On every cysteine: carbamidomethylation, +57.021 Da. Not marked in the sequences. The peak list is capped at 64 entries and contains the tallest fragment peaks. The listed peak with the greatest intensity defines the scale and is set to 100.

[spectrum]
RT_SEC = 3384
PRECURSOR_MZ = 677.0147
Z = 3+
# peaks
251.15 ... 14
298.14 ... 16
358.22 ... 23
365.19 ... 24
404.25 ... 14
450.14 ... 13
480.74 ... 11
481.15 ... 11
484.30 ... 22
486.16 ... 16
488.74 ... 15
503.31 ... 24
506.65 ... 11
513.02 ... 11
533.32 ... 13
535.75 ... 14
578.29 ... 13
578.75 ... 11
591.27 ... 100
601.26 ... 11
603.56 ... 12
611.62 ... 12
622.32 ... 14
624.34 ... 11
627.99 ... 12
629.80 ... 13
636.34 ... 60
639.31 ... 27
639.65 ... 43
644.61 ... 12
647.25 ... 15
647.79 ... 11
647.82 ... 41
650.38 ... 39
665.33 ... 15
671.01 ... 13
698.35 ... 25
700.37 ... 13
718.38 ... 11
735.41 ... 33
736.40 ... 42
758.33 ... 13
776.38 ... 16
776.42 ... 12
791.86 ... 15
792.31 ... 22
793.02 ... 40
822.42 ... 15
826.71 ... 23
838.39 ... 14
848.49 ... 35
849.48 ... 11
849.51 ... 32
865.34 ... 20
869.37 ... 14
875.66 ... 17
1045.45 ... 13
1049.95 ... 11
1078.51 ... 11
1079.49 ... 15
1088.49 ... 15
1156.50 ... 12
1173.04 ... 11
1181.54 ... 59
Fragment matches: none made
Match: unknown

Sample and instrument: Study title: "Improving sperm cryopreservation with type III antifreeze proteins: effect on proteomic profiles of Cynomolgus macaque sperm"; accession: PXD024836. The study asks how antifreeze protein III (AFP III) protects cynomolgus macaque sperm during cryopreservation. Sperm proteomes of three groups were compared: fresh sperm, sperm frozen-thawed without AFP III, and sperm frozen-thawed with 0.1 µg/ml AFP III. The peptides come from proteins digested with trypsin. Tandem mass spectra were obtained on timsTOF Pro.